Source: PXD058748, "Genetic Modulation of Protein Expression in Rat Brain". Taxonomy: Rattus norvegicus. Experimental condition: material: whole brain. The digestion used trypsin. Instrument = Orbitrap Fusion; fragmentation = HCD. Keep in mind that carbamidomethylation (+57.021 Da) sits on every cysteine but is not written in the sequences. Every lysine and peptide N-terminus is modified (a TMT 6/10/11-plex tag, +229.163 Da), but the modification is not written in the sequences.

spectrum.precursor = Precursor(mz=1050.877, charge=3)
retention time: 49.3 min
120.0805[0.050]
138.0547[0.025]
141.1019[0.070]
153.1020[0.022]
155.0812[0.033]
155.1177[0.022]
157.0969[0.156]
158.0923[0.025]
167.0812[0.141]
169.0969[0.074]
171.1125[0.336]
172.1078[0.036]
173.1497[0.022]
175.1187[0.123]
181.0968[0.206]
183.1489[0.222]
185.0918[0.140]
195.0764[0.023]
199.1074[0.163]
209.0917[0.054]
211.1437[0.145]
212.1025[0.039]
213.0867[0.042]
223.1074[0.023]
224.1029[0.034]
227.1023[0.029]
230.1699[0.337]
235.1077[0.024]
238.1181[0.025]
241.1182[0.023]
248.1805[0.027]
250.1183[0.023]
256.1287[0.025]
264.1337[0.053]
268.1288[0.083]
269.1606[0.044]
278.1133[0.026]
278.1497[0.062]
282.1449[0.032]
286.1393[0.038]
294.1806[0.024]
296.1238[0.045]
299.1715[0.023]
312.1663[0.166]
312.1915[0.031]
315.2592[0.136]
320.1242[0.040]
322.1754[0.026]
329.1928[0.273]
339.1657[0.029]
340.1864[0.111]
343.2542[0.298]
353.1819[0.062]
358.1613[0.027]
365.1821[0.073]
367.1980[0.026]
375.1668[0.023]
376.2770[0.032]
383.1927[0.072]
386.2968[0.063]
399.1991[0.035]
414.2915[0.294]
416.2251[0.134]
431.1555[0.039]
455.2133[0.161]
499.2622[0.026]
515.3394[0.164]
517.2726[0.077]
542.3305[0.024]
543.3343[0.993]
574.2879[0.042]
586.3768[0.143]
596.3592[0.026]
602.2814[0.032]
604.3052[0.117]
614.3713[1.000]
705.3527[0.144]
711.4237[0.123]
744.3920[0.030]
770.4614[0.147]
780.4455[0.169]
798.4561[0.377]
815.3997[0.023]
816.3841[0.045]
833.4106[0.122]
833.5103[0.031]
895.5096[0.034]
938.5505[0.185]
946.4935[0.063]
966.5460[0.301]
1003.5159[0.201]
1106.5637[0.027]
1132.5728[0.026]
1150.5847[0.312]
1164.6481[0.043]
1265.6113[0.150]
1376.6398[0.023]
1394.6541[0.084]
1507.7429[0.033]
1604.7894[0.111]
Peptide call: LAEAPSPAPTPSPTPLEDFGLQTSTSPGR
P(correct): 99%
Molecular formula: C136[13C]4H221N34[15N]O47
Monoisotopic mass: 3149.6084 Da
Bond coverage: 23 of 28
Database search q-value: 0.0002
Protein: Scribble planar cell polarity protein (Scrib, A0ABK0LKA1)
Species: Rattus norvegicus
Annotation:
175.1187: y1+
329.1928: y3+
416.2251: y4+
517.2726: y5+
604.3052: y6+
705.3527: y7+
353.1819: y7++
833.4106: y8+
946.4935: y9+
1003.5159: y10+
1150.5847: y11+
1265.6113: y12+
1394.6541: y13+
1507.7429: y14+
1604.7894: y15+
343.2542: b1+
414.2915: b2+
543.3343: b3+
614.3713: b4+
711.4237: b5+
798.4561: b6+
895.5096: b7+
966.5460: b8+
1164.6481: b10+
158.0923: y1-NH3+
312.1663: y3-NH3+
399.1991: y4-NH3+
499.2622: y5-H2O+
815.3997: y8-H2O+
816.3841: y8-NH3+
1132.5728: y11-H2O+
1376.6398: y13-H2O+
596.3592: b4-H2O+
780.4455: b6-H2O+
315.2592: a1+
386.2968: a2+
515.3394: a3+
586.3768: a4+
770.4614: a6+
938.5505: a8+
141.1019: int. AP-CO
155.0812: int. PG
157.0969: int. PS-CO
167.0812: int. PS-H2O
169.0969: int. AP
171.1125: int. GL
181.0968: int. PT-H2O
183.1489: int. PL-CO
185.0918: int. PS
199.1074: int. PT
211.1437: int. PL
238.1181: int. APS-H2O
256.1287: int. APS
264.1337: int. PSP-H2O
268.1288: int. TPS-H2O
282.1449: int. PSP
286.1393: int. TPS
294.1806: int. TPL-H2O
299.1715: int. GLQ
312.1915: int. TPL
320.1242: int. DFG
322.1754: int. PLE-H2O
340.1864: int. PLE
358.1613: int. LED
367.1980: int. PAPT
383.1927: int. PTPS
455.2133: int. PLED
602.2814: int. PLEDF
120.0805: F immonium
230.1699: tag ion